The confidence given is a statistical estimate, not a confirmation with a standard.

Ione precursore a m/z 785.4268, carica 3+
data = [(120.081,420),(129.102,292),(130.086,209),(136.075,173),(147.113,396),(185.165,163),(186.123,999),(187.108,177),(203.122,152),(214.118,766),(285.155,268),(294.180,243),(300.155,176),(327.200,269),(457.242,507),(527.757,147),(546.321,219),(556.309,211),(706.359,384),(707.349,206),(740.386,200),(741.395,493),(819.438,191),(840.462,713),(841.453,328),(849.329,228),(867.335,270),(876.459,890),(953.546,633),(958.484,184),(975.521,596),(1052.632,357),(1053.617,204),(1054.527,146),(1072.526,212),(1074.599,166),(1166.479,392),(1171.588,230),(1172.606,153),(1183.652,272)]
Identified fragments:
y_1	147.113
y_2	294.180
y_3	457.242
y_4	556.309
y_6	741.395
y_7	840.462
y_8	953.546
y_9	1052.632
y_10	1183.652
b_2	214.118
b_3	327.200
b_8	740.386
b_12	1072.526
b_13	1171.588
y_1-H2O	129.102
y_1-NH3	130.086
b_12-H2O	1054.527
a_2	186.123
int VNA	285.155
int IGE	300.155
Imm-F	120.081
Imm-Y	136.075
Plausible peptides:
1. NVIGEGGISSSAVMVLVNAVYFK | strong
Monoisotopic mass: 2353.2352 Da
Precursor error: +9.9 ppm
Intensity explained: 62%
Backbone bonds with an ion: 13 of 22
Organism: Homo sapiens
Precursor neutral mass: 2353.259 Da

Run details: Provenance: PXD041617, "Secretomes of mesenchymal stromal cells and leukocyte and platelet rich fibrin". Sample: Homo sapiens. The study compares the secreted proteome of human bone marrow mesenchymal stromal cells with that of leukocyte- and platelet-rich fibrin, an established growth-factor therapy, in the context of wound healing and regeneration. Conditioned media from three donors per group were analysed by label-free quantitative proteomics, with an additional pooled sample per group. The sample: material: L-PRF conditioned medium; extract: conditioned medium, 3 kDa ultrafiltration. Digestion of the proteins employed trypsin. MS instrument: LTQ Orbitrap Elite | fragmentation: HCD.